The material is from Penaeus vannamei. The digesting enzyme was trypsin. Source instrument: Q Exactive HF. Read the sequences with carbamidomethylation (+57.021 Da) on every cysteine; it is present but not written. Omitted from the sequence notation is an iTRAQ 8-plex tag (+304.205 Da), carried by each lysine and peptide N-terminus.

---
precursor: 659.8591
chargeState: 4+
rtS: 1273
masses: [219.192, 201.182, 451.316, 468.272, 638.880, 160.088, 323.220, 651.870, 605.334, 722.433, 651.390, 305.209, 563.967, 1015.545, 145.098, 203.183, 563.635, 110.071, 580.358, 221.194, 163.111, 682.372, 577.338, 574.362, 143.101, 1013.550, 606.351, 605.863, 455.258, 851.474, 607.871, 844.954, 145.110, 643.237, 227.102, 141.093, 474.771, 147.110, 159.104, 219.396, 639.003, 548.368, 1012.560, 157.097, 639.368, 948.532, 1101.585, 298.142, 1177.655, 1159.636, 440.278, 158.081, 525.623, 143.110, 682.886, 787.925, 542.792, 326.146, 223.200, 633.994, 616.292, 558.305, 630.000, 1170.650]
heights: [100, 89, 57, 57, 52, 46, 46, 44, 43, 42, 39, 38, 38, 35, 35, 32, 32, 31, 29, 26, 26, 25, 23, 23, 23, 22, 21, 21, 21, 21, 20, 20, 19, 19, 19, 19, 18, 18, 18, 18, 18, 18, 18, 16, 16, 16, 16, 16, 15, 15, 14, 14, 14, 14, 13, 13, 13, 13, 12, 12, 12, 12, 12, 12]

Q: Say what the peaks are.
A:
- y1, 451.316
- y2, 580.358
- y3, 651.390
- y4, 722.433
- y5, 851.474
- y6, 948.532
- y6++, 474.771
- b1, 468.272
- b2, 605.334
- b6++, 682.372
- b6+++, 455.258
- b8++, 787.925
- b8+++, 525.623
- b9++, 844.954
- b9+++, 563.635
- b11+++, 639.003
- a1, 440.278
- a2, 577.338
- internal-PEA, 298.142
- internal-NPN, 326.146
- immonium H, 110.071
- intact tag, 305.209
- b9+++ isotope, 563.967

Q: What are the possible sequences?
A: YHPDKNPNNPEAAEK
Confidence: near certain, 99%

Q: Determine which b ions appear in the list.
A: b1, b2, b6, b8, b9 and b11.

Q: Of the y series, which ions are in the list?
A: y1, y2, y3, y4, y5 and y6.

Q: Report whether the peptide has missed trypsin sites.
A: 1; cleavage was missed after K5.

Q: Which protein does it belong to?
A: Cysteine string protein (C7M84_014914, A0A3R7LXC9), residues 39 to 53.